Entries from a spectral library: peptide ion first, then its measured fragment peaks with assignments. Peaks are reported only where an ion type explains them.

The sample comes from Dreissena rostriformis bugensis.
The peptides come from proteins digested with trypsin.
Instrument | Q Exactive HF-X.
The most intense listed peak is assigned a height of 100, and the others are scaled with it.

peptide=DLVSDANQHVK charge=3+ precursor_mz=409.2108
101.071 ... 4% <imm. Q>; 110.072 ... 14% <imm. H>; 129.102 ... 34% <y(1)-H2O>; 130.087 ... 19% <y(1)-NH3>; 147.113 ... 31% <y(1)>;
201.124 ... 100% <a(2)>; 229.119 ... 18% <b(2)>; 246.182 ... 15% <y(2)>; 348.694 ... 5% <y(6)++>; 383.241 ... 8% <y(3)>;
406.207 ... 4% <y(7)++>; 449.721 ... 11% <y(8)++>; 494.271 ... 4% <y(4)-NH3>; 540.256 ... 11% <b(10)++>; 696.378 ... 12% <y(6)>;
811.405 ... 13% <y(7)>; 898.438 ... 17% <y(8)>
Reliability: 0.99

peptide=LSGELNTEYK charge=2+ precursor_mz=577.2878
102.055 ... 9% <imm. E>; 129.102 ... 37% <y(1)-H2O>; 130.086 ... 12% <y(1)-NH3>; 136.076 ... 37% <imm. Y>; 145.061 ... 7% <int(SG)>;
147.113 ... 20% <y(1)>; 159.076 ... 7% <int(GE-CO)>; 173.128 ... 100% <a(2)>; 183.113 ... 19% <b(2)-H2O>; 187.071 ... 9% <int(GE)>;
201.123 ... 55% <b(2)>; 215.140 ... 6% <int(EL-CO)>; 216.098 ... 13% <int(NT)>; 228.134 ... 7% <int(LN)>; 240.135 ... 15% <b(3)-H2O>;
243.134 ... 5% <int(EL)>; 258.145 ... 8% <b(3)>; 274.101 ... 16% <int(SGE)>; 310.176 ... 32% <y(2)>; 327.130 ... 5% <int(NTE-H2O)>;
329.183 ... 5% <int(LNT)>; 345.141 ... 8% <int(NTE)>; 359.190 ... 5% <a(4)>; 387.189 ... 9% <b(4)>; 421.209 ... 12% <y(3)-H2O>;
439.218 ... 12% <y(3)>; 540.266 ... 24% <y(4)>; 637.285 ... 8% <y(5)-NH3>; 654.307 ... 29% <y(5)>; 749.384 ... 4% <y(6)-H2O>;
767.392 ... 76% <y(6)>; 896.434 ... 10% <y(7)>; 936.433 ... 6% <y(8)-NH3>; 953.465 ... 77% <y(8)>; 1022.475 ... 9% <y(9)-H2O>;
1040.489 ... 66% <y(9)>
Reliability: 0.99

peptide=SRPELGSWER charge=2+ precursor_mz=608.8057
102.055 ... 13% <imm. E>; 112.087 ... 10% <imm. R-NH3>; 158.092 ... 12% <y(1)-NH3>; 159.092 ... 17% <imm. W>; 175.119 ... 88% <y(1)>;
227.115 ... 76% <b(2)-NH3>; 240.134 ... 10% <int(LGS-H2O)>; 244.140 ... 38% <b(2)>; 258.145 ... 31% <int(LGS)>; 292.165 ... 9% <b(5)++>;
470.234 ... 13% <b(4)>; 487.241 ... 23% <y(8)++>; 599.802 ... 11% <precursor-H2O++>; 634.293 ... 19% <y(5)>; 727.373 ... 19% <b(7)>;
747.376 ... 27% <y(6)>; 876.416 ... 10% <y(7)>; 885.452 ... 14% <a(8)>; 913.444 ... 14% <b(8)>; 956.443 ... 9% <y(8)-NH3>;
973.473 ... 100% <y(8)>; 1014.503 ... 19% <a(9)>; 1042.496 ... 23% <b(9)>
Reliability: 0.99